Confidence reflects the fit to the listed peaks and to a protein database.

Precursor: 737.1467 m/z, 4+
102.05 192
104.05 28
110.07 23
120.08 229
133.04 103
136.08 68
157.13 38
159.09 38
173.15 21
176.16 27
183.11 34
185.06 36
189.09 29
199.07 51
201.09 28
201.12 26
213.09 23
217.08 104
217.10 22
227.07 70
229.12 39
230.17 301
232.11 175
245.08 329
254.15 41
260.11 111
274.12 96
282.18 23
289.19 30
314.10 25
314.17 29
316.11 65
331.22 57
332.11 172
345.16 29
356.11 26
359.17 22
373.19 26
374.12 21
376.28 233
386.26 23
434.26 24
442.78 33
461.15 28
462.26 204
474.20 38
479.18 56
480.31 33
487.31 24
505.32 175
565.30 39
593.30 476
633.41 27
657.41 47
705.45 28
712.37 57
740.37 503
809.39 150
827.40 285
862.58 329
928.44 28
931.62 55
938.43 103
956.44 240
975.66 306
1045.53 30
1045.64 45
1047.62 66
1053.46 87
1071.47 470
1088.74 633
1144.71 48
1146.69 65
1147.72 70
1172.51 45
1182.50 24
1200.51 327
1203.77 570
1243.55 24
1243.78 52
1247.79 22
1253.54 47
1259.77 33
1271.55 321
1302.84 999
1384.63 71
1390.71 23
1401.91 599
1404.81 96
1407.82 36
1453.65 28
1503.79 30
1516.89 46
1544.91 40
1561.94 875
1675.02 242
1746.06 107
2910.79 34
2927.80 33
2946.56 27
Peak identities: imm(E) (102.05), imm(M) (104.05), imm(F) (120.08), imm(C(cam)) (133.04), int. SE-CO (189.09), int. SE-H2O (199.07), int. EA (201.09), int. DL-CO (201.12), int. SE (217.08), int. ED-H2O (227.07), int. DL (229.12), intact tag (230.17), int. C(+57.02)V-CO (232.11), int. ED (245.08), int. C(+57.02)V (260.11), int. LC(+57.02) (274.12), int. SED-H2O (314.10), int. EAL (314.17), int. DEA (316.11), b1 (331.22), int. SED (332.11), int. ALC(+57.02) (345.16), int. EDE-H2O (356.11), int. C(+57.02)VV (359.17), int. LC(+57.02)V (373.19), int. EDE (374.12), y1 (376.28), a2 (434.26), int. SEDE (461.15), b2 (462.26), int. EALC(+57.02) (474.20), int. FSED (479.18), y2-H2O (487.31), y2 (505.32), a3 (565.30), b3 (593.30), a4 (712.37), b4 (740.37), b5-H2O (809.39), b5 (827.40), y3 (862.58), a6 (928.44), b6-H2O (938.43), b6 (956.44), y4 (975.66), b7-H2O (1053.46), b7 (1071.47), y5 (1088.74), a8 (1172.51), b8-H2O (1182.50), b8 (1200.51), y6 (1203.77), a9 (1243.55), b9-H2O (1253.54), b9 (1271.55), y7 (1302.84), b10 (1384.63), y8 (1401.91), y9-NH3 (1544.91), y9 (1561.94), y10 (1675.02), y11 (1746.06)
Putative peptide: (+229.16)-TMMFSEDEALC(+57.02)VVDLLK(+229.16)EK(+229.16) - very strong
PTMs: a TMT 6/10/11-plex tag on the N-terminus, carbamidomethylation on C11, a TMT 6/10/11-plex tag on K17 and a TMT 6/10/11-plex tag on K19
Elemental formula: C121[13C]12H220N25[15N]3O39S3
Bond coverage: 18 of 18
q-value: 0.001
Source protein: Kinectin (KTN1, Q86UP2)
Protein positions: 293-311
Taxon: Homo sapiens

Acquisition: The specimen is from Homo sapiens. Sample conditions: material: esophageal biopsy; multiplexed: Barrett's esophagus, paired adjacent normal and non-Barrett's control biopsies. Peptides were produced with trypsin as the protease. The experiment used Q Exactive HF-X as its mass spectrometer. These are deconvoluted peaks, so an ion of higher charge, the precursor included, can appear at its 1+ m/z.